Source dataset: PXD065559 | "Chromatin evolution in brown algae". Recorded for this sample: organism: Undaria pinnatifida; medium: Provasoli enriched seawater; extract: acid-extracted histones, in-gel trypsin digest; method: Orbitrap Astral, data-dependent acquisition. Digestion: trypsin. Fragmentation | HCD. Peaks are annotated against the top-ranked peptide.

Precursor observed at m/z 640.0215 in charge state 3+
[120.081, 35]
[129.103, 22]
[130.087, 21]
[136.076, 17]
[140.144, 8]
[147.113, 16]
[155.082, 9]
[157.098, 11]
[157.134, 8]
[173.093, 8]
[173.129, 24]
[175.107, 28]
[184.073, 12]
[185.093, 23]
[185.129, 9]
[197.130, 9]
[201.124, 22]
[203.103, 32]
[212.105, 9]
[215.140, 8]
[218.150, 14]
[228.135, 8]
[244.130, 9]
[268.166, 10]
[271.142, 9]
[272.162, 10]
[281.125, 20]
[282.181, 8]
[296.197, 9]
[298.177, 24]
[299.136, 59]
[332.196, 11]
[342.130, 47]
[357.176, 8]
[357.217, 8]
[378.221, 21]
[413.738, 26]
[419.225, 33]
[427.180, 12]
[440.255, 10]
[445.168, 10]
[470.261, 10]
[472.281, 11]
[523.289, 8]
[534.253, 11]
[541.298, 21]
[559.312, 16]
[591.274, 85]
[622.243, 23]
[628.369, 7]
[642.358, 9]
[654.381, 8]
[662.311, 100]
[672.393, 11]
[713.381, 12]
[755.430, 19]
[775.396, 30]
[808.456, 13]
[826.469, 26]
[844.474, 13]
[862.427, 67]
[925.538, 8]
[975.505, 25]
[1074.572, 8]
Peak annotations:
mz,ion
147.113,y1
218.150,y2
332.196,y3
662.311,y7
775.396,y8
862.427,y9
975.505,y10
1074.572,y11
203.103,b2
559.312,b6
672.393,b7
844.474,b9
129.103,y1-H2O
130.087,y1-NH3
201.124,y2-NH3
185.093,b2-H2O
298.177,b3-H2O
470.261,b5-H2O
541.298,b6-H2O
654.381,b7-H2O
755.430,b8-H2O
826.469,b9-H2O
925.538,b10-H2O
175.107,a2
155.082,internal TA-H2O
157.134,internal AI-CO
173.093,internal TA
185.129,internal AI
197.130,internal TL-H2O
215.140,internal TL
244.130,internal TAA
272.162,internal TAV
Peptide matches:
1) TTLTAAITAVLSLSGDANAK, 99%
PTMs: none
Matched intensity: 52%
Measured neutral mass: 1917.043 Da
Residues the ladder does not order: L3-A6, T8-A9, S14-A17